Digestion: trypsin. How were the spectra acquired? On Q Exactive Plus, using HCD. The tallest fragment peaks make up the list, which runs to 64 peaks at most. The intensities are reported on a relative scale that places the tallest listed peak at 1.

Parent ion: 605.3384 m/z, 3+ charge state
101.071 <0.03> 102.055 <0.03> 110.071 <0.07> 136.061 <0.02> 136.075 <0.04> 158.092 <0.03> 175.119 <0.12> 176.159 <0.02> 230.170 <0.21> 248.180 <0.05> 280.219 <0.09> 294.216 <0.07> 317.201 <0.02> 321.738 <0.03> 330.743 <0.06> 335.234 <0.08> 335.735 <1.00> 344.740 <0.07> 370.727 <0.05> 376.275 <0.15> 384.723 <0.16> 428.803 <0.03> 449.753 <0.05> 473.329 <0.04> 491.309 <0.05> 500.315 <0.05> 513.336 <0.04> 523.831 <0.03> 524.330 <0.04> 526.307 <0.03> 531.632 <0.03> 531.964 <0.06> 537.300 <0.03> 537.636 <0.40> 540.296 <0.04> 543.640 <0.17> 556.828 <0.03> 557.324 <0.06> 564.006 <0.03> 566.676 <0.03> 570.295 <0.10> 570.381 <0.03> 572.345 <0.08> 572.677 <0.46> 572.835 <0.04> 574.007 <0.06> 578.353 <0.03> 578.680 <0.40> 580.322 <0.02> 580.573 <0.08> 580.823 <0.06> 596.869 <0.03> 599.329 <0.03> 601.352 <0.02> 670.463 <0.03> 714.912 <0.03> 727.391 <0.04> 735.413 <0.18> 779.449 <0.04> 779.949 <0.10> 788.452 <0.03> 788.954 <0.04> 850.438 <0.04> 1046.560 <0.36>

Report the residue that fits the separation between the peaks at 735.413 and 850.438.
Here the gap is 115.025, a match for aspartate (D) with its residue mass of 115.027.

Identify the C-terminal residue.
R (arginine).

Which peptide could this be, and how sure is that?
1. [TMT6plex]-K[TMT6plex]T[Phospho]PVDYGVQIR | 99%

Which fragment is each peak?
335.735 = b2-H3PO4²⁺ | 572.677 = precursor-H3PO4³⁺ | 1046.560 = y9 | 230.170 = tag ion | 735.413 = y6 | 384.723 = b2²⁺ | 175.119 = y1 | 572.345 = y5 | 294.216 = b1²⁺ | 491.309 = b5-H3PO4²⁺ | 136.075 = imm Y | 572.835 = b6-H3PO4²⁺ | 850.438 = y7 | 540.296 = b5²⁺ | 670.463 = b2-H3PO4 | 599.329 = precursor-H2O³⁺ | 158.092 = y1-NH3 | 714.912 = b9-H3PO4²⁺ | 101.071 = imm Q | 601.352 = b7-H3PO4²⁺